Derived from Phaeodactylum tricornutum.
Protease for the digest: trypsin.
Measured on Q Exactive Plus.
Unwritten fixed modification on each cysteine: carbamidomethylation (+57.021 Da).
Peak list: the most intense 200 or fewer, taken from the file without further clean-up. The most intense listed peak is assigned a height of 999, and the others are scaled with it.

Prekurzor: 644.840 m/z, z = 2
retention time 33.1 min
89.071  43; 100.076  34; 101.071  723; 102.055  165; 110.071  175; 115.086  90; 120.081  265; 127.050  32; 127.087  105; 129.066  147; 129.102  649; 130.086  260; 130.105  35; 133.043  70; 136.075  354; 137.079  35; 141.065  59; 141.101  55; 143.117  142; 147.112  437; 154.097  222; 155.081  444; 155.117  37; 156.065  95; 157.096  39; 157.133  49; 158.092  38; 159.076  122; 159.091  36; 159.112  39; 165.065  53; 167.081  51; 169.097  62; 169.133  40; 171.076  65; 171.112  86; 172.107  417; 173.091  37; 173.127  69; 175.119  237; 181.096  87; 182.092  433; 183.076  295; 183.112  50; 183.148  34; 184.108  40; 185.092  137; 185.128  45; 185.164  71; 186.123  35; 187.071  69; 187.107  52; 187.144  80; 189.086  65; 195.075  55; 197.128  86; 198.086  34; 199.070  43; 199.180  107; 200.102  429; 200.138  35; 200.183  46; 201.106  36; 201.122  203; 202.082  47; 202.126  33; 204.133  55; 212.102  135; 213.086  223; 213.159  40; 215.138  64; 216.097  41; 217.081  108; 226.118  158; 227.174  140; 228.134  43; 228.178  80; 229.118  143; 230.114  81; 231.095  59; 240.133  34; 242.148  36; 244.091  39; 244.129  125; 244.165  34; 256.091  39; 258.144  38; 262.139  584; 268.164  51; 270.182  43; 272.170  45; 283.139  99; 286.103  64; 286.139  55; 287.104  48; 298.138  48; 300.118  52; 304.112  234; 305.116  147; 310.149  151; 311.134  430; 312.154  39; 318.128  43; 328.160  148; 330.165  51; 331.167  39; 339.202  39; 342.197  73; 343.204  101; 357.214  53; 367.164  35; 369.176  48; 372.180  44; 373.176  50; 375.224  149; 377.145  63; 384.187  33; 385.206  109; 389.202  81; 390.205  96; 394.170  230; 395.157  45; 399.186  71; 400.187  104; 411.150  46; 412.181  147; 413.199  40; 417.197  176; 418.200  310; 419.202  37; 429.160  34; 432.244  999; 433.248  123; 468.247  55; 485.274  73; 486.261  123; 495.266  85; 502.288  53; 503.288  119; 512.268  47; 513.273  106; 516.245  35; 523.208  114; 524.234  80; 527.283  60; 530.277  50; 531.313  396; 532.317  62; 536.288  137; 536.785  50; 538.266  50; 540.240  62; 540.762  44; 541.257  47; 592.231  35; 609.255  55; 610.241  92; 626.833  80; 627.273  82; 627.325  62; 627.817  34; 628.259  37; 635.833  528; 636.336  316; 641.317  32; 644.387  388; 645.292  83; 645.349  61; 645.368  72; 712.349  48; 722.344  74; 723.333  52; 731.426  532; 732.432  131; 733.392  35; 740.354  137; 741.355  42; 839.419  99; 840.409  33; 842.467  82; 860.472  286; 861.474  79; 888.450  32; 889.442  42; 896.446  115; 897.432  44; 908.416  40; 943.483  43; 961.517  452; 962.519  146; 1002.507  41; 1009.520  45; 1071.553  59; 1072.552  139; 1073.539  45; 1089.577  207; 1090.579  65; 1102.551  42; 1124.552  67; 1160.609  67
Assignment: QAQTESLVGLDK
Match probability: 99%
Modified residues: none
Chemical formula: C54H93N15O21
Share of listed intensity explained: 57%
Cleavages seen: 10 of 11
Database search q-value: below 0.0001
Protein match: Chromosome partition protein Smc (PHATRDRAFT_40467, B7GBI3)
Position in protein: 156-167
Species: Phaeodactylum tricornutum
Neutral mass: 1287.665 Da
Order not shown by the fragments: S6-L7
Explained peaks: 101.07 a1, 102.06 Imm-E, 129.10 y1-H2O, 130.09 y1-NH3, 130.11 y1-H2O+i, 143.12 internal-GL-CO, 147.11 y1, 157.10 internal-VG, 171.11 internal-GL, 172.11 a2, 173.13 internal-SL-CO, 182.09 b2-H2O, 183.08 b2-NH3, 183.11 internal-SL-H2O, 185.16 internal-LV-CO, 189.09 internal-ES-CO, 199.07 internal-ES-H2O, 200.10 b2, 201.11 b2+i, 201.12 internal-SL, 202.13 internal-SL+i, 212.10 internal-QT-H2O, 213.09 internal-TE-H2O, 213.16 internal-LV, 217.08 internal-ES, 229.12 internal-LD, 230.11 internal-QT, 231.10 internal-TE, 244.13 y2-H2O, 262.14 y2, 270.18 internal-LVG, 286.14 internal-GLD, 300.12 internal-TES-H2O, 310.15 b3-H2O, 311.13 b3-NH3, 312.15 internal-ESL-H2O, 318.13 internal-TES, 328.16 b3, 330.17 internal-ESL, 357.21 y3-H2O, 375.22 y3, 385.21 internal-VGLD, 412.18 b4-NH3, 432.24 y4, 433.25 y4+i, 531.31 y5, 532.32 y5+i, 536.29 y10-H2O²⁺, 536.79 y10-H2O²⁺+i, 540.24 b5-H2O, 627.27 b6-H2O, 628.26 b6-NH3, 635.83 p-H2O²⁺, 636.34 p-H2O²⁺+i, 731.43 y7, 732.43 y7+i, 740.35 b7-H2O, 741.36 b7-H2O+i, 839.42 b8-H2O, 840.41 b8-NH3, 842.47 y8-H2O, 860.47 y8, 861.47 y8+i, 896.45 b9-H2O, 897.43 b9-NH3, 961.52 y9, 962.52 y9+i, 1009.52 b10-H2O, 1072.55 y10-NH3, 1089.58 y10, 1090.58 y10+i, 1124.55 b11-H2O, 1160.61 y11